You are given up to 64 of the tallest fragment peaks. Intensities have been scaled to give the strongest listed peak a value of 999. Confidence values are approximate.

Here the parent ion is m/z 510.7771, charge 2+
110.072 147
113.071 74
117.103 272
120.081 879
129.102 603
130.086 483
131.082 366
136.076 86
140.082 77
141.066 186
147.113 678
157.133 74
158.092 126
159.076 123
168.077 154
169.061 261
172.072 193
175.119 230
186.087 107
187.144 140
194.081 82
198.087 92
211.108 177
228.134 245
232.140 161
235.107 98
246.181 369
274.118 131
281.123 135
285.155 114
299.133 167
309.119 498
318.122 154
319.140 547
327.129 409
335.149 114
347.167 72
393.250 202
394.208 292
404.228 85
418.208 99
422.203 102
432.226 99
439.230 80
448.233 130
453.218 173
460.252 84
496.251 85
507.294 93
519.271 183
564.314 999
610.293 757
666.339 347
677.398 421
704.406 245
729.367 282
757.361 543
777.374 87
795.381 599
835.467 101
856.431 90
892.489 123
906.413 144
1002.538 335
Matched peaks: imm. F 120.08, y1-H2O 129.10, y1-NH3 130.09, internal-GT-CO 131.08, internal-GT-H2O 141.07, y1 147.11, a2 158.09, internal-GT 159.08, b2-H2O 168.08, b2-NH3 169.06, internal-GN 172.07, b2 186.09, y2 246.18, internal-LGN 285.16, internal-GNF 319.14, b4-NH3 327.13, y3 393.25, internal-GNFV 418.21, internal-LGNF 432.23, b5-H2O 439.23, b6-H2O 496.25, y4 507.29, y5 564.31, b7-H2O 610.29, y6 677.40, b8-H2O 757.36, y8 835.47, b9-H2O 856.43, y9 892.49
Proposed sequence: QGGTLGNFVK
Assignment confidence: 0.99
Modified residues: none
Formula: C45H73N13O14
Calculated mass: 1019.5400 Da
Precursor error: -0.3 ppm
Share of listed intensity explained: 60%
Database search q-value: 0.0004
Measured neutral mass: 1019.540 Da

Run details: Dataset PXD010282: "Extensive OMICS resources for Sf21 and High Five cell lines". Species in the dataset: Spodoptera frugiperda and Trichoplusia ni. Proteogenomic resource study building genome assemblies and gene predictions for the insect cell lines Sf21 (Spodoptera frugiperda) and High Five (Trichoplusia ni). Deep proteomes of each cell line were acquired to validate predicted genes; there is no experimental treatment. Sample conditions: strain: Sf21; material: cells; extract: tryptic peptides, high pH reversed-phase prefractionated; method: MaxQuant Andromeda peak list, HCD FTMS. The digestion used trypsin. Fragments with a clear isotope pattern were recalculated as singly charged ions.